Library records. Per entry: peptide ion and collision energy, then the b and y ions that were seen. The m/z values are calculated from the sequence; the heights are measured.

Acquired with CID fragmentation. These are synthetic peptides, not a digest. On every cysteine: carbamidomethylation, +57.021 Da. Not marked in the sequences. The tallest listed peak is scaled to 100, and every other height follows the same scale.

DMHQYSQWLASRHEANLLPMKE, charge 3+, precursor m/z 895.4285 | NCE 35
256.600, 1 = b4++
276.155, 3 = y2
309.170, 1 = y5++
338.131, 1 = b5++
384.134, 5 = b3
407.196, 2 = y3
458.252, 1 = y8++
504.249, 25 = y4
512.192, 6 = b4
591.303, 1 = y10++
595.258, 1 = b9++
617.333, 4 = y5
669.353, 1 = y11++
674.293, 1 = b11++
675.255, 5 = b5
712.869, 2 = y12++
730.417, 3 = y6
748.388, 8 = y13++
752.344, 3 = b12++
762.288, 4 = b6
804.930, 4 = y14++
820.873, 3 = b13++
844.460, 2 = y7
885.394, 2 = b14++
897.970, 1 = y15++
915.497, 3 = y8
920.913, 4 = b15++
961.999, 3 = y16++
977.934, 11 = b16++
1005.515, 17 = y17++
1034.476, 39 = b17++
1044.539, 2 = y9
1087.047, 37 = y18++
1091.018, 100 = b18++
1139.545, 4 = b19++
1151.076, 33 = y19++
1181.598, 2 = y10
1189.510, 3 = b9
1205.065, 16 = b20++
1219.605, 6 = y20++
1260.547, 2 = b10
1269.112, 1 = b21++
1337.699, 1 = y11
1347.579, 1 = b11
1424.731, 1 = y12
1495.769, 1 = y13
1503.680, 1 = b12
1608.853, 1 = y14
1640.739, 1 = b13
1769.781, 1 = b14
1794.932, 1 = y15
1840.818, 1 = b15
1954.861, 1 = b16

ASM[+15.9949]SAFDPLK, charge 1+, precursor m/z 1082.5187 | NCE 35
306.112, 1 = b3
357.250, 100 = y3
393.144, 3 = b4
464.181, 15 = b5
472.277, 24 = y4
611.249, 9 = b6
619.345, 30 = y5
690.382, 26 = y6
726.276, 57 = b7
777.414, 28 = y7
823.329, 1 = b8
924.450, 10 = y8
936.413, 46 = b9
1011.482, 2 = y9

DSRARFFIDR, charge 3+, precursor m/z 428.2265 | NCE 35
175.119, 51 = y1
180.087, 1 = b3++
202.119, 2 = y3++
203.066, 1 = b2
215.606, 1 = b4++
275.653, 3 = y4++
290.146, 9 = y2
293.656, 15 = b5++
359.167, 5 = b3
367.191, 5 = b6++
403.230, 40 = y3
427.238, 1 = y6++
430.204, 1 = b4
440.725, 6 = b7++
462.756, 37 = y7++
497.267, 100 = b8++
550.298, 18 = y4
554.780, 88 = b9++
584.323, 1 = y9++
586.306, 1 = b5
697.367, 13 = y5
733.374, 1 = b6
853.468, 1 = y6
880.442, 1 = b7
924.505, 1 = y7
993.526, 1 = b8
1108.553, 1 = b9

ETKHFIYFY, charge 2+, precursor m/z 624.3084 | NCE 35
182.081, 8 = y1
231.098, 4 = b2
322.164, 1 = b5++
329.150, 93 = y2
359.193, 1 = b3
460.237, 13 = b7++
492.213, 42 = y3
496.251, 5 = b4
509.263, 12 = y7++
533.771, 100 = b8++
559.787, 27 = y8++
605.297, 11 = y4
643.320, 13 = b5
752.365, 7 = y5
756.404, 64 = b6
889.424, 12 = y6
919.467, 58 = b7
1017.519, 8 = y7
1066.536, 14 = b8
1118.567, 1 = y8

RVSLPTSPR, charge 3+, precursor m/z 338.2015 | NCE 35
172.108, 2 = b3++
175.119, 8 = y1
180.106, 1 = y3++
228.650, 2 = b4++
256.177, 2 = b2
272.172, 8 = y2
277.176, 2 = b5++
279.156, 20 = y5++
343.209, 19 = b3
359.204, 13 = y3
371.216, 3 = b7++
379.214, 1 = y7++
419.743, 2 = b8++
456.293, 100 = b4
460.251, 15 = y4
553.346, 1 = b5
557.304, 9 = y5
654.393, 1 = b6
670.388, 1 = y6
838.478, 1 = b8

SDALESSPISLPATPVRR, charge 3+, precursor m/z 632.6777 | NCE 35
203.066, 3 = b2
264.174, 1 = y4++
274.103, 12 = b3
331.220, 1 = y2
387.187, 10 = b4
398.743, 2 = y7++
430.288, 1 = y3
455.285, 1 = y8++
498.801, 3 = y9++
516.230, 12 = b5
527.341, 1 = y4
603.870, 17 = y11++
647.385, 27 = y12++
690.902, 74 = y13++
699.426, 1 = y6
755.423, 100 = y14++
796.479, 1 = y7
811.965, 28 = y15++
847.483, 19 = y16++
861.457, 1 = b17++
987.463, 1 = b10
996.595, 1 = y9
1100.547, 1 = b11
1369.685, 1 = b14